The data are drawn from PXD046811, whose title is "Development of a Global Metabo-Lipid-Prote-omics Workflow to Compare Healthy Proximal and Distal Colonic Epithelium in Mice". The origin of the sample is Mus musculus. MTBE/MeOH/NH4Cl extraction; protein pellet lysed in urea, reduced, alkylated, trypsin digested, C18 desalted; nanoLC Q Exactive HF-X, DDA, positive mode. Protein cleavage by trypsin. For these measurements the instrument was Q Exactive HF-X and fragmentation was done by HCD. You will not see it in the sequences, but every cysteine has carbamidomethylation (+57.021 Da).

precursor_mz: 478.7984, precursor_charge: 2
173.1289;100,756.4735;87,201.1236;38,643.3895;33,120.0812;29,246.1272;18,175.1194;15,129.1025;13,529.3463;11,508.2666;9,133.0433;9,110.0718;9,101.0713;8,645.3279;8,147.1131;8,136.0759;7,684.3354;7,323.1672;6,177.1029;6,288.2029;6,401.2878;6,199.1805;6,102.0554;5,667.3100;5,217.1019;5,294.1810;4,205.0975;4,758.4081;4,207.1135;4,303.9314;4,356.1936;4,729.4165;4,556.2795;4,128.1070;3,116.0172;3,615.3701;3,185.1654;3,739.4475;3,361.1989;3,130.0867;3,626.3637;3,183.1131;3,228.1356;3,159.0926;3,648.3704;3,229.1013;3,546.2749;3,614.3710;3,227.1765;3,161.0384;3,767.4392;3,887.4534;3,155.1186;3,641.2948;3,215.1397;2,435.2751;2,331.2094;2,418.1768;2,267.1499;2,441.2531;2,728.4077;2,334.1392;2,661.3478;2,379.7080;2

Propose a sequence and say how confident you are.
TVLNQILR (confidence 99%)

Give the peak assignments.
101.0713 imm. Q
173.1289 a2
175.1194 y1
183.1131 b2-H2O
199.1805 int. IL-CO
201.1236 b2
227.1765 int. IL
228.1356 int. LN
288.2029 y2
356.1936 int. LNQ
401.2878 y3
529.3463 y4
626.3637 y5-NH3
643.3895 y5
739.4475 y6-NH3
756.4735 y6
Probable second peptide in the scan: CKENCEGFELHFWR, charge 4, m/z 478.71; its peaks: y2 361.1989, b3 418.1768, y3 508.2666, y4 645.3279, y5 758.4081, y6 887.4534